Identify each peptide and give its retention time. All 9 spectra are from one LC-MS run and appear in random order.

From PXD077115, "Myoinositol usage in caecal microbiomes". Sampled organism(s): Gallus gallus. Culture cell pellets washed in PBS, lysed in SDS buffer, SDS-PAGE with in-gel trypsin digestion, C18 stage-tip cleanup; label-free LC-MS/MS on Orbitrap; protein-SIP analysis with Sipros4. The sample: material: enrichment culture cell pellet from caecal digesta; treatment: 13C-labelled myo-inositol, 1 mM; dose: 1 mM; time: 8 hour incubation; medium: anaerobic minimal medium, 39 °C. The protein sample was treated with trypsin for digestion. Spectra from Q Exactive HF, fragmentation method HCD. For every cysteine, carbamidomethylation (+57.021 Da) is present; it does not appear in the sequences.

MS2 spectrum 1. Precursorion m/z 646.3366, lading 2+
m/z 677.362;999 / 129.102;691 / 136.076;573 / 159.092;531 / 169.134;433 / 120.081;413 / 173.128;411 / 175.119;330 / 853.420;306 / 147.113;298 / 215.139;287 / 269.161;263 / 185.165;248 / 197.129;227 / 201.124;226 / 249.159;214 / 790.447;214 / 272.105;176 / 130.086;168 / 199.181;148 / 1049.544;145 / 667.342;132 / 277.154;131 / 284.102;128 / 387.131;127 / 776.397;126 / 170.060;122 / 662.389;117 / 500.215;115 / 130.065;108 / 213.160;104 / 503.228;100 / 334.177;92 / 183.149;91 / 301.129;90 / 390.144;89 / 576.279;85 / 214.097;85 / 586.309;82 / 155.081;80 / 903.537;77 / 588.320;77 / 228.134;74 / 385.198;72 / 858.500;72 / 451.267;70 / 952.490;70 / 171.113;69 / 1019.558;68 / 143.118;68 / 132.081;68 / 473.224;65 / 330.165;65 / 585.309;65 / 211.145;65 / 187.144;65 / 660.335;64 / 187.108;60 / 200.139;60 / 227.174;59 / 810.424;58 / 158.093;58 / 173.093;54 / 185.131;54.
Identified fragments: y1 +R (175.119); y5 (667.342); y5 2+ (334.177); y6 +W (853.420); y7 +V (952.490); y8 +P (1049.544); y1-NH3 (158.093); a2 (215.139); ESL internal (330.165); imm(Y) (136.076); imm(W) (159.092)
Leading candidate: EIPVWYESLR
Confidence: 99%
Elution time: 36.9 minutes

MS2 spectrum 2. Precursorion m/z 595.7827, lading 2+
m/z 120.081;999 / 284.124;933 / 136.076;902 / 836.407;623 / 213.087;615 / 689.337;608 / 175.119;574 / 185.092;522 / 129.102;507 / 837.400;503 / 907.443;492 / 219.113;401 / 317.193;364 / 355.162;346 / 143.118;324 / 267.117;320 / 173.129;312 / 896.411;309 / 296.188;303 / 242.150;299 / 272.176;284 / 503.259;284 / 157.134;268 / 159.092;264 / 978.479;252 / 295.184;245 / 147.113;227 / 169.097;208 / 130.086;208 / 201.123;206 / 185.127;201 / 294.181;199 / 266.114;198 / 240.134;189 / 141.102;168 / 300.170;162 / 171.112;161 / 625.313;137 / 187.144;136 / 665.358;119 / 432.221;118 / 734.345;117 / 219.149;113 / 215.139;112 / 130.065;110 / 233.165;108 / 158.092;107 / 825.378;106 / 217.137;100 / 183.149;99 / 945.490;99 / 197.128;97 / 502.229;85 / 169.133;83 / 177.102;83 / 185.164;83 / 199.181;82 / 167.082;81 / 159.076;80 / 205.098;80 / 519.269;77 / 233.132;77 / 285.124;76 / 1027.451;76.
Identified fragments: y1 +R (175.119); y3 +AA (317.193); y4 +D (432.221); y5 +A (503.259); y6 +W (689.337); y7 +F (836.407); y8 +A (907.443); y9 +A (978.479); b2 +DP (213.087); b3 +A (284.124); b4 +A (355.162); b5 +F (502.229); y1-NH3 (158.092); y3-NH3 (300.170); b3-H2O (266.114); a2 (185.092); PA-CO internal (141.102); PA internal (169.097); AF internal (219.113); PAA internal (240.134); imm(F) (120.081); imm(W) (159.092)
Leading candidate: DPAAFWADAAR
Confidence: 99%
Elution time: 32.8 minutes

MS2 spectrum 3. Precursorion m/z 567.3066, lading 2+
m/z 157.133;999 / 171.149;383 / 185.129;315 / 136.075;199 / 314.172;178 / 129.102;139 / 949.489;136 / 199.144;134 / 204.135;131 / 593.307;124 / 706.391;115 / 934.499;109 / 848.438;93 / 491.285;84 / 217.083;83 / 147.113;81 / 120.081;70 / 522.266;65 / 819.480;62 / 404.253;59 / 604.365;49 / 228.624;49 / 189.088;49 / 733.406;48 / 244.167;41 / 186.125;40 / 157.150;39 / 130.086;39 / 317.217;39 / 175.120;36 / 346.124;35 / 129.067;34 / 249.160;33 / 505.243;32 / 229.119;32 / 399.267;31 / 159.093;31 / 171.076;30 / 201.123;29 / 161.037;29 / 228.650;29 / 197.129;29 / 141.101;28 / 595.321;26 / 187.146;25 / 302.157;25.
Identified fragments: y1 +K (147.113); y2 +G (204.135); y3 +L (317.217); y4 +S (404.253); y5 +S (491.285); y6 +L (604.365); y7 +E (733.406); y8 +D (848.438); y9 +T (949.489); b2 +AL (185.129); y1-H2O (129.102); y1-NH3 (130.086); y2-H2O (186.125); a2 (157.133); TD-CO internal (189.088); LS internal (201.123); TD internal (217.083); TDE internal (346.124)
Leading candidate: ALTDELSSLGK
Confidence: 99%
Elution time: 30.2 minutes

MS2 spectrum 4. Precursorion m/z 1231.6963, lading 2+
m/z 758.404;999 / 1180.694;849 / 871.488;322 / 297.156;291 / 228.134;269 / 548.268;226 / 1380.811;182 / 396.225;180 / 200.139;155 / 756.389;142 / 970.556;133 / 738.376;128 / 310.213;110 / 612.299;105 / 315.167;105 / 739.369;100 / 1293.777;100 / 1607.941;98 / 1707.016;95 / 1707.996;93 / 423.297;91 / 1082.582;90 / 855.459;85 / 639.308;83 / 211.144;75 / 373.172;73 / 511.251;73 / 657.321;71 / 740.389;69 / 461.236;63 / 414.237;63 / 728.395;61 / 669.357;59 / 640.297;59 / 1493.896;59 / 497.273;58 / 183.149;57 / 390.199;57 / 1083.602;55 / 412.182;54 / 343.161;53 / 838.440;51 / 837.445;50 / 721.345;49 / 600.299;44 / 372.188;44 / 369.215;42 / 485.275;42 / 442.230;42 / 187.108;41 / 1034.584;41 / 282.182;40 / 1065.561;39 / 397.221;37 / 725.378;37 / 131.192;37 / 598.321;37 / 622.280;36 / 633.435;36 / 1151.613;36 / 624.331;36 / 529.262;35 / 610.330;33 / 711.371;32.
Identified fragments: y3 +QDK (390.199); y4 +A (461.236); y5 +S (548.268); y7 +PI (758.404); y8 +L (871.488); y9 +V (970.556); y11 +PI (1180.694); y12 +I (1293.777); y13 +S (1380.811); y14 +L (1493.896); y15 +N (1607.941); y16 +V (1707.016); b2 +NL (228.134); b3 +S (315.167); b4 +V (414.237); b5 +A (485.275); b6 +D (600.299); b7 +G (657.321); b8 +V (756.389); b9 +V (855.459); b11 +NL (1082.582); y3-H2O (372.188); y3-NH3 (373.172); y7-H2O (740.389); b3-H2O (297.156); b4-H2O (396.225); b7-H2O (639.308); b7-NH3 (640.297); b8-H2O (738.376); b8-NH3 (739.369); b9-H2O (837.445); b11-NH3 (1065.561); b12-H2O (1151.613); a2 (200.139); a8 (728.395); IP-CO internal (183.149); SV internal (187.108); IP internal (211.144); PIV internal (310.213); VADG internal (343.161); PISA internal (369.215); IPIV internal (423.297); PISAQ internal (497.273); PISAQD internal (612.299); PIVLPI internal (633.435)
Leading candidate: NLSVADGVVNLSIPIVLPISAQDK
Confidence: 99%
Elution time: 47.7 minutes

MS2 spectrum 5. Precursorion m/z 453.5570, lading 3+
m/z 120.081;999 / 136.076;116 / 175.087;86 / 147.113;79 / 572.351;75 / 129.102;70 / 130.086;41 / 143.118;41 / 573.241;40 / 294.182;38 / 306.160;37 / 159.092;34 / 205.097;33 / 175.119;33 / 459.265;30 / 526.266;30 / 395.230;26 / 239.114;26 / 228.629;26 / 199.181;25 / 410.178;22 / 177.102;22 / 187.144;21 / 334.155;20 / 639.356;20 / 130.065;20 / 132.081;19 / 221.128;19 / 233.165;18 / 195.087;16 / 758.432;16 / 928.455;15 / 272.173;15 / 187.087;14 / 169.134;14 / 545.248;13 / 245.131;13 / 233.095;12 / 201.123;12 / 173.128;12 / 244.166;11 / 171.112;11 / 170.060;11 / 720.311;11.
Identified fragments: y1 +K (147.113); y2 +F (294.182); y3 +T (395.230); y4 +M (526.266); y5 +L (639.356); b2 +TH (239.114); b4 +GN (410.178); b5 +Y (573.241); b6 +F (720.311); y1-H2O (129.102); y1-NH3 (130.086); a5 (545.248); HG internal (195.087); MT internal (233.095); LM internal (245.131); imm(F) (120.081); imm(Y) (136.076)
Leading candidate: THGNYFLMTFK
Confidence: 99%
Elution time: 32.8 minutes

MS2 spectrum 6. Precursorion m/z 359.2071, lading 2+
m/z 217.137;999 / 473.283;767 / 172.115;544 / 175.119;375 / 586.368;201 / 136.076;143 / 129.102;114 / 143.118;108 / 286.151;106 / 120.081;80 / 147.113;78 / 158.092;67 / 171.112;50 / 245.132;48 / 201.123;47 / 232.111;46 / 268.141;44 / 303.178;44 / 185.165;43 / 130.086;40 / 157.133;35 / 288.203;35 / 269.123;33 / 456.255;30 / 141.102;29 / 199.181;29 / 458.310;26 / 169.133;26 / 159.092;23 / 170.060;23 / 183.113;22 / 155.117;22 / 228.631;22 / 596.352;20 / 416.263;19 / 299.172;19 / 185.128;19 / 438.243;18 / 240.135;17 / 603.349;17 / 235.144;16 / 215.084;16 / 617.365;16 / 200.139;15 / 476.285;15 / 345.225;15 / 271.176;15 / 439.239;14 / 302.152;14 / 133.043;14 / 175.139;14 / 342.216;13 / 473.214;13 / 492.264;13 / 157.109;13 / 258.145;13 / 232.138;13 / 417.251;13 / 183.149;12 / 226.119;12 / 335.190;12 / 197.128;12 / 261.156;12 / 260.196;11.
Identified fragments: y1 +R (175.119); y2 +G (232.138); y3 +A (303.178); y4 +L (416.263); y5 +G (473.283); y6 +L (586.368); b2 +ML (245.132); b3 +G (302.152); y1-H2O (157.109); y1-NH3 (158.092); y3-NH3 (286.151); y5-NH3 (456.255); y5-NH3 2+ (228.631); a2 (217.137); LG-CO internal (143.118); LA-CO internal (157.133); LG internal (171.112); LA internal (185.128); GLAG internal (299.172)
Leading candidate: MLGLAGR
Confidence: 99%
Elution time: 18.6 minutes

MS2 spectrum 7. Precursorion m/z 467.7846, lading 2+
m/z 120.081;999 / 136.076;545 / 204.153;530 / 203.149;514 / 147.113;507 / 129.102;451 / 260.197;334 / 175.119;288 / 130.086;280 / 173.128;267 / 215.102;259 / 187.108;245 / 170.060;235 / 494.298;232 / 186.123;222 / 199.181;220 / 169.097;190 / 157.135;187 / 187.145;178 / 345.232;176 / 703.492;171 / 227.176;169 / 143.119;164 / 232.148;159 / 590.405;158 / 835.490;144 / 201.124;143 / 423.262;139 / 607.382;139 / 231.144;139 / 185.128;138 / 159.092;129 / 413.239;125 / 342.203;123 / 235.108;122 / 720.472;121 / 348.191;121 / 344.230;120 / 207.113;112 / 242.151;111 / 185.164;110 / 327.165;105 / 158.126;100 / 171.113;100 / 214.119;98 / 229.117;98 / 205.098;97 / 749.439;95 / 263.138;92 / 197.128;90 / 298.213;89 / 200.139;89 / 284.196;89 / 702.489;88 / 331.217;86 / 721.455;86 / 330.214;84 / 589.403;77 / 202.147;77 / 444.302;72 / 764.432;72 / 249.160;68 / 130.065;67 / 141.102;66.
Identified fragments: y1 +K (147.113); y2 +L (260.197); y3 +Y (423.262); y4 +A (494.298); y5 +I (607.382); y6 +L (720.472); y7 +D (835.490); b2 +VD (215.102); y1-H2O (129.102); y1-NH3 (130.086); a2 (187.108); LIA internal (298.213); DLI internal (342.203); IAY internal (348.191); DLIA internal (413.239); imm(Y) (136.076)
Leading candidate: VDLIAYLK
Confidence: 99%
Elution time: 37.2 minutes

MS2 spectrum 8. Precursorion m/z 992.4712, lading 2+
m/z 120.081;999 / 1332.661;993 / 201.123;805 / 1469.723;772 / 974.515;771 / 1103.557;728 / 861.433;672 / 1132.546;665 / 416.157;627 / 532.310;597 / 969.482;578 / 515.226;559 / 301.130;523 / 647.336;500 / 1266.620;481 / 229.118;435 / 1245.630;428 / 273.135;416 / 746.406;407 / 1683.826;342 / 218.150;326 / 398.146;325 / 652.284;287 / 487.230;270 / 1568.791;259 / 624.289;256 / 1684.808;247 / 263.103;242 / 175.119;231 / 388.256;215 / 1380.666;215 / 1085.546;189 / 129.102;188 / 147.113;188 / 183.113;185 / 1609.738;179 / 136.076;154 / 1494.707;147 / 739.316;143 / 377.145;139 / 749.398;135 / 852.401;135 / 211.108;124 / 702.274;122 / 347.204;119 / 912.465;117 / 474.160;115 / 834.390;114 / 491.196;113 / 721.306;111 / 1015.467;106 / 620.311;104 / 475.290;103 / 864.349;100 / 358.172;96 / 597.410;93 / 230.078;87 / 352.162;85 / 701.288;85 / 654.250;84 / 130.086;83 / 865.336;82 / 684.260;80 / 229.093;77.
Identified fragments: y1 +R (175.119); y3 +AT (347.204); y7 (749.398); y8 +Y (912.465); y9 +G (969.482); y10 +Y (1132.546); y11 +L (1245.630); y12 +S (1332.661); y13 +H (1469.723); y14 +V (1568.791); y15 +D (1683.826); b2 +HY (301.130); b3 +D (416.157); b4 +V (515.226); b5 +H (652.284); b6 +S (739.316); b7 +L (852.401); b8 +Y (1015.467); b3-H2O (398.146); b6-H2O (721.306); b7-H2O (834.390); a2 (273.135); a4 (487.230); a5 (624.289); SL-H2O internal (183.113); SL internal (201.123); DVH internal (352.162); imm(Y) (136.076)
Leading candidate: HYDVHSLYGYSMAIATR
Confidence: 99%
Elution time: 32.1 minutes

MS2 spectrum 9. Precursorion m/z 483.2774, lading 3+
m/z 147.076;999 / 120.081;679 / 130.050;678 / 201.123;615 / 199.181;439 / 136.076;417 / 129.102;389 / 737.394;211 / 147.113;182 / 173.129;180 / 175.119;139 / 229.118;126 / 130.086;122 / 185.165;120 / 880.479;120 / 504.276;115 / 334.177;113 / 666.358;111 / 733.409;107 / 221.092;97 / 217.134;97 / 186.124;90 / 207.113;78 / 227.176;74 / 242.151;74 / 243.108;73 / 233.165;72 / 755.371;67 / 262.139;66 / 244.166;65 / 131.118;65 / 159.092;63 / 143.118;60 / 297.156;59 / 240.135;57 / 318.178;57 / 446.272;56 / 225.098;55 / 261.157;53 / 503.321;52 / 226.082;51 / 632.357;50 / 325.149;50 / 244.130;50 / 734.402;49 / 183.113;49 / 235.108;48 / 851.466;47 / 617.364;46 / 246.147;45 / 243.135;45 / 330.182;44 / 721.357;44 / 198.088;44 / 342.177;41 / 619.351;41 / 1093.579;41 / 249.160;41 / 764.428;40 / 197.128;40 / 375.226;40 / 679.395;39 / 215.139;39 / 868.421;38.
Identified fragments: y1 +K (147.113); y2 +D (262.139); y3 +L (375.226); y4 +K (503.321); y5 +E (632.357); y6 +T (733.409); y7 +F (880.479); y9 +NV (1093.579); b2 +II (227.176); y1-H2O (129.102); y1-NH3 (130.086); y2-H2O (244.130); a2 (199.181); QNV internal (342.177); imm(F) (120.081)
Leading candidate: IIQNVFTEKLDK
Confidence: 99%
Elution time: 28.4 minutes